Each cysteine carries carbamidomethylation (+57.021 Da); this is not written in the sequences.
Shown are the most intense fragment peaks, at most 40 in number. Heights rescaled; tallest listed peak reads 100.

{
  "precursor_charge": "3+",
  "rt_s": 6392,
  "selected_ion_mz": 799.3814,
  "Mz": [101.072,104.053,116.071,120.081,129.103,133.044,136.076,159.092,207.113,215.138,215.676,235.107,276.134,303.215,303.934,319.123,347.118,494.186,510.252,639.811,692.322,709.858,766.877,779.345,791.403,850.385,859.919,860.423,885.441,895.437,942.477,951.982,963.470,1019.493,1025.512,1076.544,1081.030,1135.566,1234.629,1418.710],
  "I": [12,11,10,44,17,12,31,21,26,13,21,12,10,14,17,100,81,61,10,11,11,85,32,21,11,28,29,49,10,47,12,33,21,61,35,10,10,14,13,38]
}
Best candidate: CWFLAWNPSGTLLASCGGDRK (confidence 99%)
Monoisotopic mass: 2395.1202 Da
Backbone bonds with an ion: 13 of 20
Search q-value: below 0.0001
Neutral mass: 2395.122 Da
Assigned peaks: y2 at 303.215; y6 at 692.322; y7 at 779.345; y8 at 850.385; y9 at 963.470; y10 at 1076.544; y12 at 1234.629; y14 at 1418.710; y14++ at 709.858; y15++ at 766.877; y16++ at 859.919; y17++ at 895.437; y18++ at 951.982; y19++ at 1025.512; b2 at 347.118; b3 at 494.186; y1-H2O at 129.103; a1 at 133.044; a2 at 319.123; int TL at 215.138; immonium F at 120.081; immonium W at 159.092; y16++ isotope at 860.423

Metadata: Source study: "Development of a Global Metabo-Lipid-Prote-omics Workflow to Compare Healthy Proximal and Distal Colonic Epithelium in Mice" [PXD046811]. Sample from Mus musculus. Sample conditions: genotype: wild type; health: healthy. The protease used was trypsin. Fragmentation by HCD; spectra measured on Q Exactive HF-X.